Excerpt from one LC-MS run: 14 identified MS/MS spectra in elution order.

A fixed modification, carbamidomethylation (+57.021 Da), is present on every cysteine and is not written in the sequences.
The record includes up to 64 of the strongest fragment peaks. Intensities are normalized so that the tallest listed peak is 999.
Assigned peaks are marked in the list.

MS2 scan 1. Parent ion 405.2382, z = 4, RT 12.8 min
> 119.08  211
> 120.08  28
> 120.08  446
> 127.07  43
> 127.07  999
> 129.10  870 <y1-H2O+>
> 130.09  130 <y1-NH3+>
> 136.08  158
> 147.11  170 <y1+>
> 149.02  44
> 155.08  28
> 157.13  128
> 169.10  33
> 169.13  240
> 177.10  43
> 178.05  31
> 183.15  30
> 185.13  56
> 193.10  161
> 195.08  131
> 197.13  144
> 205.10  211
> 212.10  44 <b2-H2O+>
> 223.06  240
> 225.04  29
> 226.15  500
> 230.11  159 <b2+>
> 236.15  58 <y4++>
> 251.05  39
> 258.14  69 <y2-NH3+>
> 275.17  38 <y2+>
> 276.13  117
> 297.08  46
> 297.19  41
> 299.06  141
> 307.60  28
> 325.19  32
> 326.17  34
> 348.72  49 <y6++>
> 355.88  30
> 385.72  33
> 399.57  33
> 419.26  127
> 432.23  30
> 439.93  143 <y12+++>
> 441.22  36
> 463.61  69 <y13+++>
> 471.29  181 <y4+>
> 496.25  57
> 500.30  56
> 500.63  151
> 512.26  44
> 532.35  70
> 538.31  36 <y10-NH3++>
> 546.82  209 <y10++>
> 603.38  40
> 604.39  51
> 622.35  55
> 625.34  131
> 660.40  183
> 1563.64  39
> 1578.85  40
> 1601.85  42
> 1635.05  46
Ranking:
  TQAPKPVEAPKPVQK: 99%
Molecular formula: C73H124N20O21
Mass error: -0.8 ppm
Matched intensity: 28%
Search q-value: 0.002

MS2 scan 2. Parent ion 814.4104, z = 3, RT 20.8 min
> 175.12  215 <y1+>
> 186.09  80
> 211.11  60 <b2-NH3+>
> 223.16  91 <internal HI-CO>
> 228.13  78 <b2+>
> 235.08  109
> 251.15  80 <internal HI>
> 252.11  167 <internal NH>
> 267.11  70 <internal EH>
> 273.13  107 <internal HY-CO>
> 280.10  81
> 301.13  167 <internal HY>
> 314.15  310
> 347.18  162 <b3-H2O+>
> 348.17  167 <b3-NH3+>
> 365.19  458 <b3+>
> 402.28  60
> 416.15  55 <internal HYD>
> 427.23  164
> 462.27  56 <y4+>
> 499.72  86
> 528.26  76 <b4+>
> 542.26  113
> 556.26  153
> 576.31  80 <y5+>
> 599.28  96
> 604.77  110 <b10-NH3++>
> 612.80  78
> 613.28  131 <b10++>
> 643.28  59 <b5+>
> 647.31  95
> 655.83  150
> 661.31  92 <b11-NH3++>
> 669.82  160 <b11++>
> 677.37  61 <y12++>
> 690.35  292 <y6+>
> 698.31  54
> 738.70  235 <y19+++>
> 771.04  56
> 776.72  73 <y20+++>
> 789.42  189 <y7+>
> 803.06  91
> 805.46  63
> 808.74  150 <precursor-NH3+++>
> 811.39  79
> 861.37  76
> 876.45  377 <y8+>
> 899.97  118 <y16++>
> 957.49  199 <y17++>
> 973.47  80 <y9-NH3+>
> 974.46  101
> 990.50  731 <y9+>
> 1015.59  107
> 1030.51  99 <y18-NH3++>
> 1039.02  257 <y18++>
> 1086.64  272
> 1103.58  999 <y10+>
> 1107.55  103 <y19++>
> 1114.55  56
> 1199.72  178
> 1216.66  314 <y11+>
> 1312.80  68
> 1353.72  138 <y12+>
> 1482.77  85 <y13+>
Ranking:
  INHYDTSKEHILNSVNNSLSR: 99%
Molecular formula: C103H165N33O36
Mass error: -0.1 ppm
Matched intensity: 72%
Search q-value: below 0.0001

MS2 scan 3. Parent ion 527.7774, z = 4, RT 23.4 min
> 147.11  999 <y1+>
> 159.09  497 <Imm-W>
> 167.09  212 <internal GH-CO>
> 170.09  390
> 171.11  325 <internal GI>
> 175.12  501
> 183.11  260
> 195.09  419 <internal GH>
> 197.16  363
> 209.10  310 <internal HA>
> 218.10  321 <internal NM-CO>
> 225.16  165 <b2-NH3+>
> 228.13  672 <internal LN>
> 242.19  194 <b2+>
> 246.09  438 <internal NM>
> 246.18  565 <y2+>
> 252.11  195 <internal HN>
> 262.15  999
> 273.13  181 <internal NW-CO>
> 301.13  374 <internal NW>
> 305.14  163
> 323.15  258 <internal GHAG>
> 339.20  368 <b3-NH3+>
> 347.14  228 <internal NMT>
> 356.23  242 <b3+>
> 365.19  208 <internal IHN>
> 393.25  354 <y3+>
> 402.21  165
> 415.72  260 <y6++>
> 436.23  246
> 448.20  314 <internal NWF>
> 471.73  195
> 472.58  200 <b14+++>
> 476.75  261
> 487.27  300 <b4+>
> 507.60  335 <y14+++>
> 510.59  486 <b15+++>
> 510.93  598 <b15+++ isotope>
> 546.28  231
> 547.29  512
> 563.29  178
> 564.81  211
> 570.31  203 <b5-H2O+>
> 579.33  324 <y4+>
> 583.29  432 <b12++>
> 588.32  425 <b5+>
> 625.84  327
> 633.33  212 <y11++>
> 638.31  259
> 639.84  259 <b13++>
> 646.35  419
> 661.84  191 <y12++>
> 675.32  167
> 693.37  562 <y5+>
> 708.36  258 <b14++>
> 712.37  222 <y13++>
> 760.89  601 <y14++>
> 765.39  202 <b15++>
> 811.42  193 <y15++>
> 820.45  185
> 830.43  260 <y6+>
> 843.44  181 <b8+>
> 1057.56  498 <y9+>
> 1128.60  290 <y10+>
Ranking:
  KLNMTPTGHAGGIHNWFVK: 99%
Molecular formula: C96H146N28O24S
Mass error: +0.9 ppm
Matched intensity: 72%
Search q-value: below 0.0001

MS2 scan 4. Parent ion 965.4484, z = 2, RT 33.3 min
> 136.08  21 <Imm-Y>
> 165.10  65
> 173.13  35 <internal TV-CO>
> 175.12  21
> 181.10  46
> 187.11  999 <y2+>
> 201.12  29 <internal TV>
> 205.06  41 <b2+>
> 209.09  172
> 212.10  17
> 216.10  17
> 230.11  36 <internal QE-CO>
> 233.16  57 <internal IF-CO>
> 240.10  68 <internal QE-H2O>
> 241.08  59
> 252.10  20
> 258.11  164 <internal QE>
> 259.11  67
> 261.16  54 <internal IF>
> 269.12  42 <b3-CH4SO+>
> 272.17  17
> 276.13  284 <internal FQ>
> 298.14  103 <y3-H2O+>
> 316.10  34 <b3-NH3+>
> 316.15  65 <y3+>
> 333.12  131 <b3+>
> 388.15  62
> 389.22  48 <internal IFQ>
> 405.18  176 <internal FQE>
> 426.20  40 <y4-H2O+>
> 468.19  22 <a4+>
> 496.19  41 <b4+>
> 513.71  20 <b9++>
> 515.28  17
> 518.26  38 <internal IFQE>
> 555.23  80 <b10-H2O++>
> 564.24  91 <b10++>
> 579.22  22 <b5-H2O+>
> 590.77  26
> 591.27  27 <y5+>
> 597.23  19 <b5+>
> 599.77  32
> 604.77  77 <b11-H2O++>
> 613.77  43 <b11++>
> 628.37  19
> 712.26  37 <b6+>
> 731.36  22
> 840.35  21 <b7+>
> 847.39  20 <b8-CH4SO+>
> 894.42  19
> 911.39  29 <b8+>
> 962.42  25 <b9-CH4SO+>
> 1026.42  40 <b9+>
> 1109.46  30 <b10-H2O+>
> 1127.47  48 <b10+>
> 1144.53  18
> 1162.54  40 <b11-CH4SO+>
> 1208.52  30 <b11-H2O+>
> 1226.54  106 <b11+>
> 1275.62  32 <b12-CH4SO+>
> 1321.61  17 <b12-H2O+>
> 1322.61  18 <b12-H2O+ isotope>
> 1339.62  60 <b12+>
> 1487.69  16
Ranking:
  M[Oxidation]GQYTDKADTVIFQEPA: 99%
Molecular formula: C84H128N20O30S
Mass error: -0.2 ppm
Matched intensity: 83%
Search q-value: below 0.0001

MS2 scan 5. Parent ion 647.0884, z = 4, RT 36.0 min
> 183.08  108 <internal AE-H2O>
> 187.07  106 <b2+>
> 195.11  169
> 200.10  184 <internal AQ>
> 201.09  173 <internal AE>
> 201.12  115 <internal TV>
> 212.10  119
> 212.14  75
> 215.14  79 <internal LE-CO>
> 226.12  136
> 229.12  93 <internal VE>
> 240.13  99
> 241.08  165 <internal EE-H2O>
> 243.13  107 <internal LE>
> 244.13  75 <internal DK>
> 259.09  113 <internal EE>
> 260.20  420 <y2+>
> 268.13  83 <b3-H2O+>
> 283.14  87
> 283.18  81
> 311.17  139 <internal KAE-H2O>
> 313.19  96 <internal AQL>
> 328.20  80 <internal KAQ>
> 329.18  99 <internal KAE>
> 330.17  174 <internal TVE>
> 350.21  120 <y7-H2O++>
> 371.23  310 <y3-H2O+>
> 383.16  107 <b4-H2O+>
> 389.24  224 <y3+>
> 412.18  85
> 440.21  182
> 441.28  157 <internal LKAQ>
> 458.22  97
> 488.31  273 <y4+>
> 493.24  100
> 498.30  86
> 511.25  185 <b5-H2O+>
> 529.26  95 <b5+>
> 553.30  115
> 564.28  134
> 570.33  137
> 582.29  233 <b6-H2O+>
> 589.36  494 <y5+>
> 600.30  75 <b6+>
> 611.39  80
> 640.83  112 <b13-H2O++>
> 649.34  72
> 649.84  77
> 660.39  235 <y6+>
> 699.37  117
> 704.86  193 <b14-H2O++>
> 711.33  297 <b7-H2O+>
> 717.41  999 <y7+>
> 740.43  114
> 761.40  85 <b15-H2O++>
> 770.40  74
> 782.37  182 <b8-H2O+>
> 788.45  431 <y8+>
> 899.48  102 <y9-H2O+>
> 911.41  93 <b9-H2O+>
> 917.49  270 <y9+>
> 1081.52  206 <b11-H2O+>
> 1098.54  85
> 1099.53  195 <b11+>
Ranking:
  EGVDKAEAEGLKAQLEEAGATVEIK: 99%
Molecular formula: C110H185N29O42
Mass error: +0.5 ppm
Matched intensity: 78%
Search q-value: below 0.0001

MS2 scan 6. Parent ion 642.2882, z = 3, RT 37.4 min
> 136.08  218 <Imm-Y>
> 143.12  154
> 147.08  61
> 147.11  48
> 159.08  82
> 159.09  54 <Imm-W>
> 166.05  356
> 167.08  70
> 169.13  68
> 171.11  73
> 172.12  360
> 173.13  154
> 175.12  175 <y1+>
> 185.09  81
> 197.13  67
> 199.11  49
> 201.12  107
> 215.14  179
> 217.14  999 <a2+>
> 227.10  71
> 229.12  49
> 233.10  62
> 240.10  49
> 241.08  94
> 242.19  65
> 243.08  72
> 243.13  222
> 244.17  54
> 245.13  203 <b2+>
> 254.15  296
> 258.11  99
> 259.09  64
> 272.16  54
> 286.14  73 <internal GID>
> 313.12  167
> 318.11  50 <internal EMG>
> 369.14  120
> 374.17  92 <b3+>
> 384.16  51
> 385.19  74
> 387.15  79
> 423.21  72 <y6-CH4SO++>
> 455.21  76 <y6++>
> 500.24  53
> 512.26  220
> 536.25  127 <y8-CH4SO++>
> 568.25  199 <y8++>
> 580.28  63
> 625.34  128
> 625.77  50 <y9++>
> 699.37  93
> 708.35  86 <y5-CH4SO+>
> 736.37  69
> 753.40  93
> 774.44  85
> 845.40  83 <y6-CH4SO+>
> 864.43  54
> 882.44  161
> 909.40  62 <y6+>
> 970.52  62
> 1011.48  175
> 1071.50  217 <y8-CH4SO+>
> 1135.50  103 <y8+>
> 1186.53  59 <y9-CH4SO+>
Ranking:
  MIEMGIDPEHM[Oxidation]TWYR: 90%
Molecular formula: C84H125N21O25S3
Mass error: +5.7 ppm
Matched intensity: 38%
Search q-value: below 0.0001
Apparently also in the isolation window: ASIEEQLKAFM[Oxidation], 2+, precursor 641.82. Ions: b2+ 159.08, y1+ 166.05, b3+ 272.16, y2+ 313.12, y3+ 384.16, y4+ 512.26, y5+ 625.34, y6+ 753.40, y7+ 882.44, b9+ 970.52, y8+ 1011.48

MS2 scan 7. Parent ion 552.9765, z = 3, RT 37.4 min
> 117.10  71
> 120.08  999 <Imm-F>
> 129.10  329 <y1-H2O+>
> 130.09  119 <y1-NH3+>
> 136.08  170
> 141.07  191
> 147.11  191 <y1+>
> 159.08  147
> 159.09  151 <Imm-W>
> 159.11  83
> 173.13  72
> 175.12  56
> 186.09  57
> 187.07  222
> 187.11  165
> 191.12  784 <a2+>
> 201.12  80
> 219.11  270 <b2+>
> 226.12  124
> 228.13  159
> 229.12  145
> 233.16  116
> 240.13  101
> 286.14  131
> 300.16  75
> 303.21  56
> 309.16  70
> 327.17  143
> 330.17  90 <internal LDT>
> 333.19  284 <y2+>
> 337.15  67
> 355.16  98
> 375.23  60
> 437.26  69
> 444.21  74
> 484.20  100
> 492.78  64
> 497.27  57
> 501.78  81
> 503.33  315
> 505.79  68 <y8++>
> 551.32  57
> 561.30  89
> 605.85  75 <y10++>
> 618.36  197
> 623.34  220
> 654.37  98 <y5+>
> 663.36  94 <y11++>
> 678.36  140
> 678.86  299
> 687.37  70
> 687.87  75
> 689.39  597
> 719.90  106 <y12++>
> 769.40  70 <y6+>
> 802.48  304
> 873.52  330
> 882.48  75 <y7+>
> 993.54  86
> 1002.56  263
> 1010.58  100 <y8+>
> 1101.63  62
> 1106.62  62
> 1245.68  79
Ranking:
  AFLDTVKLDHAIWK: 99%
Molecular formula: C79H121N19O20
Mass error: +2.5 ppm
Matched intensity: 38%
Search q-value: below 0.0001
Apparently also in the isolation window: ADVQGSVEAIADSLRK, 3+, precursor 553.63. Ions: b2+ 187.07, b3+ 286.14, y2+ 303.21, y4+ 503.33, y5+ 618.36, y6+ 689.39, y7+ 802.48, y8+ 873.52, y9+ 1002.56, y10+ 1101.63, y12+ 1245.68

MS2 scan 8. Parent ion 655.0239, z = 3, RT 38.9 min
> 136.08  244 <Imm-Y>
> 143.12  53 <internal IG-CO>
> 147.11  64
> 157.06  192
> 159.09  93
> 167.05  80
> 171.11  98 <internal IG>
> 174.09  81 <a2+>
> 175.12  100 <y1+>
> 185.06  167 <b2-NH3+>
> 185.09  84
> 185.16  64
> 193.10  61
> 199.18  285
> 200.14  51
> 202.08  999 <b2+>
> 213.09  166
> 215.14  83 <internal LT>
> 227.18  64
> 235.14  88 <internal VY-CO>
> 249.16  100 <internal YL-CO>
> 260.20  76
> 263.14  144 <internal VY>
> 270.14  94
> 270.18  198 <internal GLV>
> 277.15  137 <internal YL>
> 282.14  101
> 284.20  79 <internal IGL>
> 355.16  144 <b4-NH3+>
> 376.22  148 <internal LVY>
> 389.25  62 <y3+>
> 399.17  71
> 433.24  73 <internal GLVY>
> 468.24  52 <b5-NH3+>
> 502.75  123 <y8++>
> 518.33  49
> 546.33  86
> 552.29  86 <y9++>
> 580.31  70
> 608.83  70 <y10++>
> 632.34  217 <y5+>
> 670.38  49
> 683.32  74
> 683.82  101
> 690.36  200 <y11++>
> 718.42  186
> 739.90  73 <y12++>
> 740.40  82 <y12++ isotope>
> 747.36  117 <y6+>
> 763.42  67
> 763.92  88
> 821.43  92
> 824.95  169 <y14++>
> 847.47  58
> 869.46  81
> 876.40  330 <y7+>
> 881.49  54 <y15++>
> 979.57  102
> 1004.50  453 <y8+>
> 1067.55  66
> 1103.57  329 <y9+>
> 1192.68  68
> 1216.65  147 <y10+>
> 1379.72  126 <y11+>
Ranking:
  SNIGLVYLVKEDNELTR: 99%
Molecular formula: C86H143N23O29
Mass error: +3.9 ppm
Matched intensity: 67%
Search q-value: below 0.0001

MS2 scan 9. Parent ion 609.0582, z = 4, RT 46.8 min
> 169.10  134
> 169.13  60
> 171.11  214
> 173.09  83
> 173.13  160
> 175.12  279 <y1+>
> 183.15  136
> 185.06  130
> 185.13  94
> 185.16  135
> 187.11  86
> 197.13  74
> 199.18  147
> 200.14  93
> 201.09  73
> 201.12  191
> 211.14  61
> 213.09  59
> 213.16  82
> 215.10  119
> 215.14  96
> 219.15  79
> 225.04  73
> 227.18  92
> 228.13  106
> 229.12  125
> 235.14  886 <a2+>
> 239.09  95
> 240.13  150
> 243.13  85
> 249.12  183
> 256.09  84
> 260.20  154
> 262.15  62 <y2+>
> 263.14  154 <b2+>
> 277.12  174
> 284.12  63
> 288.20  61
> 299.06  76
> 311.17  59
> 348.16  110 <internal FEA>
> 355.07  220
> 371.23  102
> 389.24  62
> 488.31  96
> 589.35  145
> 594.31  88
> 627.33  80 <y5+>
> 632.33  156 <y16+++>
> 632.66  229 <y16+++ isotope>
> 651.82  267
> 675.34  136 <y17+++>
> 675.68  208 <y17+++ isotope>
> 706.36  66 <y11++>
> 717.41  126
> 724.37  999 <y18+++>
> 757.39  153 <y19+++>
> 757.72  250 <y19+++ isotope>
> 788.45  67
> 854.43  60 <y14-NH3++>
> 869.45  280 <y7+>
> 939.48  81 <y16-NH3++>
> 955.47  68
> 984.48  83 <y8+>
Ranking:
  YVFEAVLAERRDDLEFFASR: 99%
Molecular formula: C111H165N29O33
Mass error: -3.6 ppm
Matched intensity: 45%
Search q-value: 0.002

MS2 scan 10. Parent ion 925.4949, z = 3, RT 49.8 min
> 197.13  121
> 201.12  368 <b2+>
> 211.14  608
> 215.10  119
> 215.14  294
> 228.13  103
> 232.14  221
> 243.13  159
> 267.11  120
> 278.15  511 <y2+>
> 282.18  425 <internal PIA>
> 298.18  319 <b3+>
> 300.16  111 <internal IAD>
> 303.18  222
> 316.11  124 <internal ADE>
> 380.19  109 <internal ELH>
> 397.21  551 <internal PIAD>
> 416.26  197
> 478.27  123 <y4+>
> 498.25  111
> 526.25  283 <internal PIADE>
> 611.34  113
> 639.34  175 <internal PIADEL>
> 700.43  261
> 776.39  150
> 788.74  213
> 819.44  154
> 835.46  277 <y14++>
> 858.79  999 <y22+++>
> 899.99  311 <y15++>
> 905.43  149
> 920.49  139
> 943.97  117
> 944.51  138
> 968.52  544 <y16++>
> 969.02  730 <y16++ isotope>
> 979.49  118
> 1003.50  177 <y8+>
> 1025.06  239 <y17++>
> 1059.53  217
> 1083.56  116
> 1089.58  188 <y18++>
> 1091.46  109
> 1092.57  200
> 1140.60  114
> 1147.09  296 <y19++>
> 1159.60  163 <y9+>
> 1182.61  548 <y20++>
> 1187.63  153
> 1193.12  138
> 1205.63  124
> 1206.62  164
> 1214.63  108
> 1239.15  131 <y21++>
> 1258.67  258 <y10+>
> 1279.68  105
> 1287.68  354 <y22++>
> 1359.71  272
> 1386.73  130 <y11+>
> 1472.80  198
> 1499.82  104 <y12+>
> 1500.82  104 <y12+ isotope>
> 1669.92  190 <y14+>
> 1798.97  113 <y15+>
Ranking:
  SLPIADELHEGLLQVRPQWNSLMK: 99%
Molecular formula: C124H200N34O36S
Mass error: +1.6 ppm
Matched intensity: 61%
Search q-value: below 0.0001

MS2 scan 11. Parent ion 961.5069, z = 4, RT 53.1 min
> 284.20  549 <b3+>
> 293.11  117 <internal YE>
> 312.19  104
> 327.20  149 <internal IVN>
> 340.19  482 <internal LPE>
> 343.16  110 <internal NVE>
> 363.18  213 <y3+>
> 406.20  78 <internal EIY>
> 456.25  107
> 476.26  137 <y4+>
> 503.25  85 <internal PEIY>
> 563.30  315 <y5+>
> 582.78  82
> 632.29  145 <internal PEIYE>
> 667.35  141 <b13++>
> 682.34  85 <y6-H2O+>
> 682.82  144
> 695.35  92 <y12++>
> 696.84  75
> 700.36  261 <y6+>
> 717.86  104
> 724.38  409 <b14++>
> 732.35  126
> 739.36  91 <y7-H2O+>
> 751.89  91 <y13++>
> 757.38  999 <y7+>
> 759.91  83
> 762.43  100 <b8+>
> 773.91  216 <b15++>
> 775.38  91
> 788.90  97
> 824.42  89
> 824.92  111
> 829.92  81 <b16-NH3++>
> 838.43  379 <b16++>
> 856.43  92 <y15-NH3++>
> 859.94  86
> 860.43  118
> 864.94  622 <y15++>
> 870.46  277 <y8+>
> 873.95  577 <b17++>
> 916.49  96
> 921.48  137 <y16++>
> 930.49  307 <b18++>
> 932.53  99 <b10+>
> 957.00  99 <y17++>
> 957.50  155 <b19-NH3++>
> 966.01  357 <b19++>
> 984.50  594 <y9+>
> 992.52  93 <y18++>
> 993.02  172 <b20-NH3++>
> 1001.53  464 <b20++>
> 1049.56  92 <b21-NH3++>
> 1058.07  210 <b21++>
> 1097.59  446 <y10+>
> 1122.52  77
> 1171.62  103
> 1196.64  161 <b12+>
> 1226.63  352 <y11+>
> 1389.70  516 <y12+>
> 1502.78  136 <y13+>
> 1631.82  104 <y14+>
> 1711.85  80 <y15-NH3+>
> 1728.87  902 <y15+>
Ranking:
  GLIVNAGHGLTYHNVEAIAALPEIYELNIGHSIMGR: 99%
Molecular formula: C172H272N48O50S
Mass error: +1.2 ppm
Matched intensity: 88%
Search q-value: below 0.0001

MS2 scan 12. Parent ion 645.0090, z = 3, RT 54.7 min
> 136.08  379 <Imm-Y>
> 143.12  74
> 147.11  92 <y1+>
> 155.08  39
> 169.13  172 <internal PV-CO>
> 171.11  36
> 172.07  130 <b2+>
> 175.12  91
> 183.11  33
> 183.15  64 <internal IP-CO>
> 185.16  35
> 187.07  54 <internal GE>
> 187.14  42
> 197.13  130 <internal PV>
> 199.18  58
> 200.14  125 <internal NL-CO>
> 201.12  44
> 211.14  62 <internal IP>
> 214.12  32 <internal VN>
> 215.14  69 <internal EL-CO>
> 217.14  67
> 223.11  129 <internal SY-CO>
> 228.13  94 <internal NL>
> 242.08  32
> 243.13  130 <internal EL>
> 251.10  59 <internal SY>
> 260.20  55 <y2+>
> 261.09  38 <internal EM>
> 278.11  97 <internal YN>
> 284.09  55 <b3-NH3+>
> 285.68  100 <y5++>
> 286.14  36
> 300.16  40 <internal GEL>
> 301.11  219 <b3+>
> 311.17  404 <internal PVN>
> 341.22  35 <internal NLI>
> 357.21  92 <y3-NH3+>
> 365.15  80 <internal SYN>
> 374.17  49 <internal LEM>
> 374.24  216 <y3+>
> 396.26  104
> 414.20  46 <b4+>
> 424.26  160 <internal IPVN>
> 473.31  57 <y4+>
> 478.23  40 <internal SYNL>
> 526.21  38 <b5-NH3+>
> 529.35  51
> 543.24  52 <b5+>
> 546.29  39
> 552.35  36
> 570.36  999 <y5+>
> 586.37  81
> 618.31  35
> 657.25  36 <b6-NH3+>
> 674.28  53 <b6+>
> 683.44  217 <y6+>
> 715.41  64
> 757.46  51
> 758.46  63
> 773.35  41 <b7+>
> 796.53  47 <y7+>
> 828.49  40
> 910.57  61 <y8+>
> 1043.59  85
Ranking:
  NGELEMVSYNLIPVNLK: 99%
Molecular formula: C86H141N21O27S
Mass error: +1.3 ppm
Matched intensity: 80%
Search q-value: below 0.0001

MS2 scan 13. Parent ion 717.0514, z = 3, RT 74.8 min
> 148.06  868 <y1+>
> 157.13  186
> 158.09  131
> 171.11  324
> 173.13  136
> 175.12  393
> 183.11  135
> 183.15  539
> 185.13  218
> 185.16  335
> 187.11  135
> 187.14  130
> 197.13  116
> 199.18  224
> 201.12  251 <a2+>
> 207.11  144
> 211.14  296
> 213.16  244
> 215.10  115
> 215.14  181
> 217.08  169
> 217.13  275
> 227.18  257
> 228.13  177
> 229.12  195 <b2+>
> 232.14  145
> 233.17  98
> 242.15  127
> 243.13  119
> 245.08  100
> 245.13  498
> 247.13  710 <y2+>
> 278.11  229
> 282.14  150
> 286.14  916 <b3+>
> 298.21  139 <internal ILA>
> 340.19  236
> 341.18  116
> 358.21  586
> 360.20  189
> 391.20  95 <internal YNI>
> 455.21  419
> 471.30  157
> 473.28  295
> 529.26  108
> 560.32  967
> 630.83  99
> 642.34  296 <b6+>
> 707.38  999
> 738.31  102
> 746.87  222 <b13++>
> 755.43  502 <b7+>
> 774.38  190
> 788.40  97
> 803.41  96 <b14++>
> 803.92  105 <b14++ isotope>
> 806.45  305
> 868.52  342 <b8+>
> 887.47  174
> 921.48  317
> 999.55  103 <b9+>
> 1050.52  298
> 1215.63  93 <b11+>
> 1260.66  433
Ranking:
  IDGKEVLIMSEYNILAIVE: 99%
Molecular formula: C97H161N21O31S
Mass error: -3.0 ppm
Matched intensity: 28%
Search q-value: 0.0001

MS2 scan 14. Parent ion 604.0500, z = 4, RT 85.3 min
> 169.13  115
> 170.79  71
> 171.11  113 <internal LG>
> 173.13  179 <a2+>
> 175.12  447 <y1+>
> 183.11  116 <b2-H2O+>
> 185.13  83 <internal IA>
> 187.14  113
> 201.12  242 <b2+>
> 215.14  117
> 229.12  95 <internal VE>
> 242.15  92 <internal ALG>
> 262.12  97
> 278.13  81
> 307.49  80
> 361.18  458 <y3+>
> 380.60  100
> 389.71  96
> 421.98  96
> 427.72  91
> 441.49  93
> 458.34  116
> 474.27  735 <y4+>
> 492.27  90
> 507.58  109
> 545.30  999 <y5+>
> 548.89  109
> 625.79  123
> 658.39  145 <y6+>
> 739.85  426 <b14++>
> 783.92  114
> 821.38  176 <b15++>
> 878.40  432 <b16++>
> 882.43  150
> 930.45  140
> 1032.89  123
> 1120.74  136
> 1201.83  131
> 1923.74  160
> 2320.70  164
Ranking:
  VTVEGHADERGTPEYNIALGER: 90%
Molecular formula: C102H161N31O37
Mass error: +1.6 ppm
Matched intensity: 63%
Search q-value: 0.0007

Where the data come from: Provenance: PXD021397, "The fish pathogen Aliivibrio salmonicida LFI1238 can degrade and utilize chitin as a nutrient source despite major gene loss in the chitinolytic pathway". Origin (species): Aliivibrio salmonicida LFI1238. Experimental condition: strain: LFI1238; medium: minimal medium with 1% beta-chitin as sole carbon source; time: mid-exponential phase. Proteins were cut into peptides with trypsin. The instrument was Q Exactive, and the fragmentation method was HCD.